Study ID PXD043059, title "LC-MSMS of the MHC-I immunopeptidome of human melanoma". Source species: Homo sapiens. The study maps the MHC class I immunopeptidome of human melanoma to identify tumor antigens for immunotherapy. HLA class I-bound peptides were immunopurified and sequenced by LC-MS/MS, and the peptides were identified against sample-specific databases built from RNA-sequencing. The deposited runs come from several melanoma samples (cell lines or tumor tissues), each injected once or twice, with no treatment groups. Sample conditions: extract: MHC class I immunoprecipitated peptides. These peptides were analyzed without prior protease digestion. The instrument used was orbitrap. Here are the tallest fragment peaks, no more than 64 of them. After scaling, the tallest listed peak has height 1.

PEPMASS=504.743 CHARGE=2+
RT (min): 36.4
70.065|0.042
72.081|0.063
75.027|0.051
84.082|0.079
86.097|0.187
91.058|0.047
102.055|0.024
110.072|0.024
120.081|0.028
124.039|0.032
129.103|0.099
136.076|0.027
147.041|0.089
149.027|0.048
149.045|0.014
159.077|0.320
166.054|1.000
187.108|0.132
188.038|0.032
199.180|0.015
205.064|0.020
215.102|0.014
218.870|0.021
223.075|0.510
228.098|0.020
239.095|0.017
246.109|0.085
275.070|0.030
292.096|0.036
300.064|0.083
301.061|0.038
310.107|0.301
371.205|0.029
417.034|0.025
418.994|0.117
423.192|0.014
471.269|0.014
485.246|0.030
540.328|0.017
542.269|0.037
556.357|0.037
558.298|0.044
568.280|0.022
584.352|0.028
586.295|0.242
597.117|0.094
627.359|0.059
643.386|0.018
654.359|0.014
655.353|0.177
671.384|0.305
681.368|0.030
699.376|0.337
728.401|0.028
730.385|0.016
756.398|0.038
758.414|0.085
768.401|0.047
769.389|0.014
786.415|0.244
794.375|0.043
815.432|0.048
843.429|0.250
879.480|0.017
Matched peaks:
ion	m/z
imm V	72.081
imm L/I	86.097
y1-CH4SO	102.055
y2-CH4SO	159.077
y1	166.054
a2	187.108
y2-H2O	205.064
b2	215.102
y2	223.075
y3-CH4SO	246.109
y3-H2O	292.096
y3	310.107
b3	371.205
y4	423.192
int VRNT	471.269
b4	485.246
a5	558.298
b5-H2O	568.280
b5	586.295
a6	671.384
b6-H2O	681.368
b6	699.376
y7-CH4SO	730.385
a7	758.414
b7-H2O	768.401
b7-NH3	769.389
b7	786.415
y7	794.375
a8	815.432
b8	843.429
Candidate: DVRNTISGM(+15.99), 0.99
Calculated monoisotopic mass: 1007.4706 Da
Bonds covered: 7 of 8
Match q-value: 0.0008
Source protein: RIB43A-like with coiled-coils protein 2 (RIBC2, Q9H4K1)
Protein positions: 135-143